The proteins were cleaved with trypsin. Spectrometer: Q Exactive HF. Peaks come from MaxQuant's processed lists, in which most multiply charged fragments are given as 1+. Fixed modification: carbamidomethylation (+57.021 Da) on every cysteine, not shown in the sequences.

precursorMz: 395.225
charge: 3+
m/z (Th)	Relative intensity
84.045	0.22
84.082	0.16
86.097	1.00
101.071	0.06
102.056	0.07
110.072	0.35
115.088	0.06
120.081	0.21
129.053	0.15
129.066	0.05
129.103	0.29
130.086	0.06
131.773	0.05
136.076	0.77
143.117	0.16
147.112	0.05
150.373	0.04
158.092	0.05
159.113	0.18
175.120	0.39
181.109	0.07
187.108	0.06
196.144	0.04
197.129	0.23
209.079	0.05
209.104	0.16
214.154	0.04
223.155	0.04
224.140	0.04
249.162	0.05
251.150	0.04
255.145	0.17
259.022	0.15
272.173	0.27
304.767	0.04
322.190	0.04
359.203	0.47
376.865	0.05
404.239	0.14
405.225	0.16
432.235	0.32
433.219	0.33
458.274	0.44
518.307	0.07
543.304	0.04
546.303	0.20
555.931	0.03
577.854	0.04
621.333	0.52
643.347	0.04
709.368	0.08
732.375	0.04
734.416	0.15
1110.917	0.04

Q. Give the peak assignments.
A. imm(L/I) (86.097) | imm(Y) (136.076) | y5 (621.333) | y3 (359.203) | y4 (458.274) | y1 (175.120) | imm(H) (110.072) | b4-NH3 (433.219) | b4-H2O (432.235) | y2 (272.173) | imm(Q-NH3) (84.045) | b5-NH3 (546.303) | int(VS-CO) (159.113) | y2-NH3 (255.145) | int(AH) (209.104) | y6 (734.416) | b6-NH3 (709.368) | int(AH-CO) (181.109) | a1 (101.071) | int(VS) (187.108) | y1-NH3 (158.092) | b2-H2O (224.140) | a2 (214.154) | int(HI-CO) (223.155) | int(LAH) (322.190) | int(HI) (251.150)

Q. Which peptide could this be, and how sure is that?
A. QLAHIYVSPR [99%]

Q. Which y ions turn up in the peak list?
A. y1, y2, y3, y4, y5 and y6.